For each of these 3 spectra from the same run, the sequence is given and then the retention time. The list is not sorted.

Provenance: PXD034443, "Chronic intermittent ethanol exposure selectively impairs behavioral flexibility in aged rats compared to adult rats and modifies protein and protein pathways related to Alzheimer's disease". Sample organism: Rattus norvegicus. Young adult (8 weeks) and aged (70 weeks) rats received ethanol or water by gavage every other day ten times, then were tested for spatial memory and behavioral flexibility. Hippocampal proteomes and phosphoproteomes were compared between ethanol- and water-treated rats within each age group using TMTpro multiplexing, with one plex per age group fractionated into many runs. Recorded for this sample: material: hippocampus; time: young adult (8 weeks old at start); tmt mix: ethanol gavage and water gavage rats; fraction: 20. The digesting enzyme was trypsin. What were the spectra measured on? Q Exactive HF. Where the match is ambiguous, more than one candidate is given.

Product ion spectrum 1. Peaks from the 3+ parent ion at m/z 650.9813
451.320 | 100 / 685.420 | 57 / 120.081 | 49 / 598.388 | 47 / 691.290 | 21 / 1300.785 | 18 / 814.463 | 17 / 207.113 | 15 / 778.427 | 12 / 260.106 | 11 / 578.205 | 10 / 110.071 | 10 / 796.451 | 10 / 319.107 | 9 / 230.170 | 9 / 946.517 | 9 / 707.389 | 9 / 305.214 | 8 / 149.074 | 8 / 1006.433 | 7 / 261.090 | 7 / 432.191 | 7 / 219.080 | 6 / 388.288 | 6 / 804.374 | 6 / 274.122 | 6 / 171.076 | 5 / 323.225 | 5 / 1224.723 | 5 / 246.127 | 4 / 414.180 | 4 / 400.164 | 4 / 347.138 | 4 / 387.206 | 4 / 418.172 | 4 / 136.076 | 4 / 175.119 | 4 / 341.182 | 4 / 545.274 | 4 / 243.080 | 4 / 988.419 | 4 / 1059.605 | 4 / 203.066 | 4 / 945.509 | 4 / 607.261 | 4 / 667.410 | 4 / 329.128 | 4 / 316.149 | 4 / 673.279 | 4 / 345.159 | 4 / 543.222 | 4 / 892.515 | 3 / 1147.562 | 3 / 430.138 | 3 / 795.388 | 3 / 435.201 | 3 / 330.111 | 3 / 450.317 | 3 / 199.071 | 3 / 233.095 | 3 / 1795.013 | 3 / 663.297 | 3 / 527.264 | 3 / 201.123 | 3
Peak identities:
y1	451.320
y3	685.420
Imm-F	120.081
y2	598.388
b6	691.290
y4	814.463
b2	260.106
b5	578.205
y4-H2O	796.451
int SAC(cam)	319.107
cleaved tag	305.214
b9	1006.433
int ME	261.090
int SAC(cam)L	432.191
b7	804.374
int C(cam)L	274.122
int C(cam)L-CO	246.127
b4-H2O	400.164
b3	347.138
int C(cam)LL	387.206
b4	418.172
b2-NH3	243.080
b9-H2O	988.419
int SD	203.066
y5	945.509
y3-H2O	667.410
b3-H2O	329.128
int LSD	316.149
b6-H2O	673.279
int AC(cam)L	345.159
y7	1147.562
b3-NH3	330.111
int ME-CO	233.095
a6	663.297
int LS	201.123
Peptide candidates:
#1 MQSAC(cam)LLSDMESFK(tmtpro) [confident]
RT (min): 81.0

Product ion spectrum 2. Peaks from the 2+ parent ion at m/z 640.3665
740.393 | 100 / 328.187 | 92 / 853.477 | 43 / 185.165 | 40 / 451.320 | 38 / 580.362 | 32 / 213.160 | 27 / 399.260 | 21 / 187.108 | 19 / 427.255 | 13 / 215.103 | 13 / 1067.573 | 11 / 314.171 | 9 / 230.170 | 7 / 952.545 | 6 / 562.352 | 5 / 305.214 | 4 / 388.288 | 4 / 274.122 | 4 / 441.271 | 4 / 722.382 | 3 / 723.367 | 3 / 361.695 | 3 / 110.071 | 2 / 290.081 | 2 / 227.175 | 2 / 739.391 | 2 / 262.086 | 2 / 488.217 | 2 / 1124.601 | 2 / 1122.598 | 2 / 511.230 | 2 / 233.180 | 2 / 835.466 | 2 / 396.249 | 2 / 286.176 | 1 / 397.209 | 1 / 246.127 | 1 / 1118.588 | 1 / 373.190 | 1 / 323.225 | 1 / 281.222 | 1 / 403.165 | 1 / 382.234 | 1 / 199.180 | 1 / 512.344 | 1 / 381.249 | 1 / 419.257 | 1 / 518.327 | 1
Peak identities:
y3	740.393
b3	328.187
y4	853.477
a2	185.165
y1	451.320
y2	580.362
b2	213.160
a4	399.260
int VD-CO	187.108
b4	427.255
int VD	215.103
y6	1067.573
int VDV	314.171
y5	952.545
y2-H2O	562.352
cleaved tag	305.214
int IC(cam)	274.122
y3-H2O	722.382
y3-NH3	723.367
int C(cam)E	290.081
int C(cam)E-CO	262.086
int DVIC(cam)	488.217
y4-H2O	835.466
int IC(cam)-CO	246.127
int VIC(cam)	373.190
int IC(cam)E	403.165
Peptide candidates:
#1 LVDVIC(cam)EK(tmtpro) [confident]
RT (min): 51.3

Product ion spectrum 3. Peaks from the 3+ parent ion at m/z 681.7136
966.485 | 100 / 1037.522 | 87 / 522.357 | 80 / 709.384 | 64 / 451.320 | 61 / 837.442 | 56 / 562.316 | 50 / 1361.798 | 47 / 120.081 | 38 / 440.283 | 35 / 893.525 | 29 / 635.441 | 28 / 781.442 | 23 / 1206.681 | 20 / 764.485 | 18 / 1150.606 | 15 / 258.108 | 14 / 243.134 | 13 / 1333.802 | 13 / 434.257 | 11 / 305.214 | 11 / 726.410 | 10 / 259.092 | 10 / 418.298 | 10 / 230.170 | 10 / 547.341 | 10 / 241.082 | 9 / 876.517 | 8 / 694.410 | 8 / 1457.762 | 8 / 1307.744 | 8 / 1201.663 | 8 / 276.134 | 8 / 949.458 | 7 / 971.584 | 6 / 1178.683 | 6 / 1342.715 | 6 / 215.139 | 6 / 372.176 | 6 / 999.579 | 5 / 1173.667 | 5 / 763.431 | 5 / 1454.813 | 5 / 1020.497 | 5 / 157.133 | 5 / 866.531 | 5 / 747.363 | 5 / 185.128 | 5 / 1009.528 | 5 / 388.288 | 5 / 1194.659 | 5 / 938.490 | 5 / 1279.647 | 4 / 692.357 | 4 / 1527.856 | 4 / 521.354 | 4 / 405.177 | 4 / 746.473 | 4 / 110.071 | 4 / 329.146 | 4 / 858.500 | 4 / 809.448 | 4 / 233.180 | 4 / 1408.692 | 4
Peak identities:
b5	966.485
b6	1037.522
y2	522.357
b3	709.384
y1	451.320
b4	837.442
b2	562.316
Imm-F	120.081
y5	893.525
y3	635.441
y8	1206.681
y4	764.485
b7	1150.606
int QE	258.108
int LE	243.134
b1	434.257
cleaved tag	305.214
int EE	259.092
int EE-H2O	241.082
int QF	276.134
b5-NH3	949.458
int LE-CO	215.139
int LEE	372.176
b6-NH3	1020.497
int AL-CO	157.133
int AL	185.128
a6	1009.528
a5	938.490
b8	1279.647
b3-NH3	692.357
int FQE	405.177
y4-H2O	746.473
int QEA	329.146
a4	809.448
b9	1408.692
Peptide candidates:
#1 (tmtpro)-EQFQEALEELAK(tmtpro) [confident]
RT (min): 89.0